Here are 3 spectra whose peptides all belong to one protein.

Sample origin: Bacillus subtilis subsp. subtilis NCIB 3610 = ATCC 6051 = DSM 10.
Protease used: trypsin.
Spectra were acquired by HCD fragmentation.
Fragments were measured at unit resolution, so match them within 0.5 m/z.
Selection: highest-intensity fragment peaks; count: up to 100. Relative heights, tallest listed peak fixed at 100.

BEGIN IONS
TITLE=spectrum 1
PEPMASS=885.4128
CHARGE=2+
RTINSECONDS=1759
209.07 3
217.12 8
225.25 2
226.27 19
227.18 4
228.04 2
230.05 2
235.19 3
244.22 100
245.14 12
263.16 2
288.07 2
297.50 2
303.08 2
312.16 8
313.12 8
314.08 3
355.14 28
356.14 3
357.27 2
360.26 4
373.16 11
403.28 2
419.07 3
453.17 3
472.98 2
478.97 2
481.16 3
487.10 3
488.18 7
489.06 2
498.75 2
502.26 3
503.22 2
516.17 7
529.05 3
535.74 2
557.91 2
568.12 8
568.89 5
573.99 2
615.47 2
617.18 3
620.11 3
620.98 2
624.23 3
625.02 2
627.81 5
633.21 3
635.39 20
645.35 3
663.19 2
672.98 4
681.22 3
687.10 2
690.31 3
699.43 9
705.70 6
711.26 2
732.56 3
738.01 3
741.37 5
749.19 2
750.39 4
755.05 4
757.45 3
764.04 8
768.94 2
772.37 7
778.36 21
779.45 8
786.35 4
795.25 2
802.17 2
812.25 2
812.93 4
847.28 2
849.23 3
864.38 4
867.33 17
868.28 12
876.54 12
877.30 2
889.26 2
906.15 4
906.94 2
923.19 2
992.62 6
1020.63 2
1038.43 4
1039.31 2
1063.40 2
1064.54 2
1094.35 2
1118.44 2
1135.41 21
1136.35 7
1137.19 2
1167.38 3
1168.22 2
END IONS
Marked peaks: {"244.22": "y2 +PK", "373.16": "y3 +E", "635.39": "y5 +FD", "864.38": "y7 +ND", "360.26": "b3 +IMD", "516.17": "b4 +R", "663.19": "b5 +F", "778.36": "b6 +D", "1020.63": "b8 +KN", "1135.41": "b9 +D", "699.43": "b11(2+) +FD", "226.27": "y2-H2O", "355.14": "y3-H2O", "645.35": "b5-H2O", "1118.44": "b9-NH3", "217.12": "a2", "876.54": "precursor-H2O(2+)", "779.45": "b6 M+1", "1136.35": "b9 M+1"}
Candidates: {"IMDRFDKNDFDEPK": 0.99}

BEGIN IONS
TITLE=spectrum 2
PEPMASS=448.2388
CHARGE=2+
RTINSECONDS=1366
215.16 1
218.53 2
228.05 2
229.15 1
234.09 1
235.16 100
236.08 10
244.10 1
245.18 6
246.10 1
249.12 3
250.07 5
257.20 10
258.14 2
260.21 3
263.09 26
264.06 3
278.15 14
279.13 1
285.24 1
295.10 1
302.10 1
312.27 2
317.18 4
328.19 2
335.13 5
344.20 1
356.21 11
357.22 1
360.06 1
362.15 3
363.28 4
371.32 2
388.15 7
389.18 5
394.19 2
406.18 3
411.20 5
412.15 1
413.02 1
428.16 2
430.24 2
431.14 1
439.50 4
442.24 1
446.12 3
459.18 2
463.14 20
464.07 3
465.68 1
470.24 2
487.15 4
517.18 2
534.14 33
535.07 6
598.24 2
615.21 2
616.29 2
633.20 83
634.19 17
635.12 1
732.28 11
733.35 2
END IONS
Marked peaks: {"278.15": "y2 +MK", "406.18": "y3 +Q", "463.14": "y4 +G", "534.14": "y5 +A", "633.20": "y6 +V", "317.18": "y6(2+)", "263.09": "b2 +YV", "362.15": "b3 +V", "388.15": "y3-H2O", "446.12": "y4-NH3", "616.29": "y6-NH3", "245.18": "b2-H2O", "235.16": "a2", "732.28": "y7 or b7-NH3", "464.07": "y4 M+1", "535.07": "y5 M+1", "634.19": "y6 M+1"}
Candidates: {"YVVAGQMK": 0.99}

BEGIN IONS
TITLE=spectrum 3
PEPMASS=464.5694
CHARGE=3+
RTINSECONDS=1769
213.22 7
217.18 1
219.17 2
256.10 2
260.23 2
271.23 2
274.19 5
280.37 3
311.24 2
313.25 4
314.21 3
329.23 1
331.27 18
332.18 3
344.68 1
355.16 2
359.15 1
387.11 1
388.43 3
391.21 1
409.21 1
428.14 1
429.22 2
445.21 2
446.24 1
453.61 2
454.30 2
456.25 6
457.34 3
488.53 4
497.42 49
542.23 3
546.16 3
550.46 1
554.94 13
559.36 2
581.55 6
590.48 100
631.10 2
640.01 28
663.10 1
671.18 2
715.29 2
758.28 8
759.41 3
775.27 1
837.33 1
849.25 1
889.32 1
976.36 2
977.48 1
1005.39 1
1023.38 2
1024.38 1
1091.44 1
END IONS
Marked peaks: {"331.27": "y2 +RR", "280.37": "y4(2+) +LD", "388.43": "y6(2+) +SE", "497.42": "y8(2+) +SM", "554.94": "y9(2+) +D", "590.48": "y10(2+) +A", "640.01": "y11(2+) +V", "213.22": "b2 +LV", "313.25": "y2-H2O", "429.22": "y3-NH3", "542.23": "y4-NH3", "758.28": "y6-NH3", "256.10": "a3", "759.41": "y6-NH3 M+1"}
Candidates: {"LVADSMSELDRR": 0.99}

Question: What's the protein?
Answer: Uncharacterized protein YceH (yceH, O34833).

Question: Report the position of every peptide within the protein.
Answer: IMDRFDKNDFDEPK (90-103), YVVAGQMK (169-176), LVADSMSELDRR (273-284).

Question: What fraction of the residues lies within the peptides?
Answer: 34 out of 363 residues (9%).